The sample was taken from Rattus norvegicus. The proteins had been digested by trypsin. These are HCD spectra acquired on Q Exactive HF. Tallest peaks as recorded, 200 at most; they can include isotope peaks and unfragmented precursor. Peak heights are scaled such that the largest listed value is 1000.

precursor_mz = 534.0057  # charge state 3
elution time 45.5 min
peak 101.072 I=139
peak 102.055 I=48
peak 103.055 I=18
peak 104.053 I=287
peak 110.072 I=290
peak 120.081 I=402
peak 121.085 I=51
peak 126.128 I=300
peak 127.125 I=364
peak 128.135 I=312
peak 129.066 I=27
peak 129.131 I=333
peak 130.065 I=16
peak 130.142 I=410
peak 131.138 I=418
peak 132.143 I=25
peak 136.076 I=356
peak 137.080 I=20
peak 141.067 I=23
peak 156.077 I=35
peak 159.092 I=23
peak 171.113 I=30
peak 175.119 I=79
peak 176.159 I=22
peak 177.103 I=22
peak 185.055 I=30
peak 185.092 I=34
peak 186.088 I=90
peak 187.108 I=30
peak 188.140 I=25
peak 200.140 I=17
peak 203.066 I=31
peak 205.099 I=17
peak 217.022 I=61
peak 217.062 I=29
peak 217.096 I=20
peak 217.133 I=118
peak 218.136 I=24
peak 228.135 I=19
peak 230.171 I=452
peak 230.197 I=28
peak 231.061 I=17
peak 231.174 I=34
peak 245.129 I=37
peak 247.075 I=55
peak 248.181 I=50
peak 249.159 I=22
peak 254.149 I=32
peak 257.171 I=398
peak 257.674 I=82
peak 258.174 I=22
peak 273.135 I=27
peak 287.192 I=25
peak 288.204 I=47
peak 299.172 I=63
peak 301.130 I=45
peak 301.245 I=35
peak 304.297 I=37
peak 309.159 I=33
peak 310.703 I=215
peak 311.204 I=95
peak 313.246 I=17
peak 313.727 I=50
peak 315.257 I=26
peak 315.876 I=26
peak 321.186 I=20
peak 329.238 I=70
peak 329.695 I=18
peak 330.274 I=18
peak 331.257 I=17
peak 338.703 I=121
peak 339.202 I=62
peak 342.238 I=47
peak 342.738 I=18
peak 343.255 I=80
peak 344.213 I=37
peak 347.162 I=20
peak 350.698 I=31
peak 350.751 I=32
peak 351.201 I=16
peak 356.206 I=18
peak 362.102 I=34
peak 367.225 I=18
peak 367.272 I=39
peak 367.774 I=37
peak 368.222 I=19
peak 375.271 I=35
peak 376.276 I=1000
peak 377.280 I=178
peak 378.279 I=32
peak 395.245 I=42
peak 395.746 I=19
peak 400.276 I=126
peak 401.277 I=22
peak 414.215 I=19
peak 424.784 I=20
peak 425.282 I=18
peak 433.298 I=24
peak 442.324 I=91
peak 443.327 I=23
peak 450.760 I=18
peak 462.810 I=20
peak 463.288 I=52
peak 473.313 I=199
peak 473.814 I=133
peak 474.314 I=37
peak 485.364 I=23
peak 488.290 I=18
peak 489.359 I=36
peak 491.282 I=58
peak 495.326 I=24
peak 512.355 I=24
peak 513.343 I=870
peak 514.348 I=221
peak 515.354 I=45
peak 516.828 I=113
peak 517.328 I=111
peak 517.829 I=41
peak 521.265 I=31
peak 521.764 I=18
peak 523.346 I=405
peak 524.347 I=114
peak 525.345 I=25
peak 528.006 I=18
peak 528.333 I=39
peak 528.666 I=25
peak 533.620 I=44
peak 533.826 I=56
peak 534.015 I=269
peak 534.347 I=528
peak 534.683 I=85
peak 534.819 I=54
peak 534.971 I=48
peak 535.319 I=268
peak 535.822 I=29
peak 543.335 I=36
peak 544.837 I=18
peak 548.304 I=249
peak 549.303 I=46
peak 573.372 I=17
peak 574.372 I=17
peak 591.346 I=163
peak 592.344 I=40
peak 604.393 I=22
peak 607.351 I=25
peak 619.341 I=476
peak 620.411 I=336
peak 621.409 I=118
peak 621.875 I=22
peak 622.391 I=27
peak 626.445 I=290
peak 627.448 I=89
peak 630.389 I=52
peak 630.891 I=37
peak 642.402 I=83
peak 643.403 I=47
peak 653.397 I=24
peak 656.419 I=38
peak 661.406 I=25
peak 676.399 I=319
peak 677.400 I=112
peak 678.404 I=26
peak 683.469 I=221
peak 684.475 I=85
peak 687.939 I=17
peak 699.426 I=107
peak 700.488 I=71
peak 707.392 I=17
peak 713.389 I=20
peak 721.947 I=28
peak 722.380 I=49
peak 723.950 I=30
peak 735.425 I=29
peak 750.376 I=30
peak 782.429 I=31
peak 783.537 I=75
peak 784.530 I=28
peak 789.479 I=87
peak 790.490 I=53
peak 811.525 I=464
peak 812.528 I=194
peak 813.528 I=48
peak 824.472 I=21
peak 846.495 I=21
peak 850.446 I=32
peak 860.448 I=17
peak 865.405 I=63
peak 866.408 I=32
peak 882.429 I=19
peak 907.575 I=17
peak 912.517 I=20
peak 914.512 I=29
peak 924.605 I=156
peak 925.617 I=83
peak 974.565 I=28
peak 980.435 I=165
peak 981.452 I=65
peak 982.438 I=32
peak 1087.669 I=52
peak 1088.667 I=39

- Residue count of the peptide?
  10 residues in total.

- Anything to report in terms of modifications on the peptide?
  Yes (a TMT 6/10/11-plex tag on the N-terminus and a TMT 6/10/11-plex tag on K10).

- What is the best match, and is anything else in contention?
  {"(+229.16)-VAILGQLYHK(+229.16)": "99%"}

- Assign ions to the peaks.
  101.07 Imm-Q, 110.07 Imm-H, 126.13 reporter, 127.13 reporter, 128.14 reporter, 129.13 reporter, 130.14 reporter, 131.14 reporter, 132.14 reporter isotope, 136.08 Imm-Y, 137.08 Imm-Y isotope, 171.11 int. LG, 186.09 int. GQ, 230.17 cleaved tag, 231.17 cleaved tag isotope, 257.17 y2++, 257.67 y2++ isotope, 258.17 y2++ 2nd isotope, 273.14 int. YH-CO, 299.17 int. LGQ, 301.13 int. YH, 301.25 a1, 329.24 b1, 338.70 y3++, 339.20 y3++ isotope, 376.28 y1, 377.28 y1 isotope, 395.25 y4++, 395.75 y4++ isotope, 400.28 b2, 401.28 b2 isotope, 414.22 int. LYH, 450.76 y5-NH3++, 485.36 a3, 495.33 y2-H2O, 528.01 parent-H2O+++, 528.33 parent-NH3+++, 528.67 parent-NH3+++ isotope, 626.45 b4, 627.45 b4 isotope, 676.40 y3, 677.40 y3 isotope, 678.40 y3 2nd isotope, 683.47 b5, 684.48 b5 isotope, 789.48 y4, 790.49 y4 isotope, 811.53 b6, 812.53 b6 isotope, 813.53 b6 2nd isotope, 907.58 b7-NH3, 924.61 b7, 925.62 b7 isotope, 974.57 y6, 1087.67 b8, 1088.67 b8 isotope

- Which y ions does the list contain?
  y1, y2, y3, y4 and y6.

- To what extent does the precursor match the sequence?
  The mass error is +2.4 ppm, as the calculated m/z is 534.0044.

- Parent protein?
  Coiled-coil domain containing 97 (Ccdc97, D4A4L2), residues 93 to 102.

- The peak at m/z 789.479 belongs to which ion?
  mz=789.479; ion=y4; description=the last 4 residues (LYHK), charge 1+